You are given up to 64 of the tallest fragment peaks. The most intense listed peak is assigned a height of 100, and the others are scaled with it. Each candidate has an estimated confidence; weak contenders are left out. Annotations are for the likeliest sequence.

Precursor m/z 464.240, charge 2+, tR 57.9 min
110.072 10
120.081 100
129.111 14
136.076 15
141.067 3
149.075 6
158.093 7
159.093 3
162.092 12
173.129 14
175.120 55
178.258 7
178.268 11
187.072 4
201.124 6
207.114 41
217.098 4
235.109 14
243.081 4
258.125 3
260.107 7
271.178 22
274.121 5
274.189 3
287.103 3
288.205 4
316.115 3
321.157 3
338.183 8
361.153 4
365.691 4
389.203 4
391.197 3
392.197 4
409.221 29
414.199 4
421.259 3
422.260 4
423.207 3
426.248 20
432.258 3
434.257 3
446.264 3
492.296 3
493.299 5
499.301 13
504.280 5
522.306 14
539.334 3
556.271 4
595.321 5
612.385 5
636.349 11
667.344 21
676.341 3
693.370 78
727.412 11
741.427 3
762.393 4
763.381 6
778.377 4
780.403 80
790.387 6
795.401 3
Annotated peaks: 175.120 [y1+] | 338.183 [y2+] | 409.221 [y3+] | 522.306 [y4+] | 636.349 [y5+] | 693.370 [y6+] | 780.403 [y7+] | 235.109 [b2+] | 158.093 [y1-NH3+] | 321.157 [y2-NH3+] | 392.197 [y3-NH3+] | 676.341 [y6-NH3+] | 762.393 [y7-H2O+] | 763.381 [y7-NH3+] | 217.098 [b2-H2O+] | 274.121 [b3-H2O+] | 207.114 [a2+] | 120.081 [imm(F)] | 136.076 [imm(Y)]
Candidates, best first:
* FSGNIAYR (prob. 90%)
* FSGNTFVR (prob. 10%)
More than one peptide fits the precursor and some of the fragments.
Modifications: none
Elemental formula: C42H62N12O12
Calculated monoisotopic mass: 926.4610 Da
Intensity explained: 63%
Protein: Salicylate hydroxylase protein (nah, Q2K900)
Location: 168-175
Precursor neutral mass: 926.465 Da

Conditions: The sample under study is from Rhizobium etli CFN 42. Digestion enzyme: trypsin. Recorded with HCD fragmentation (instrument: LTQ).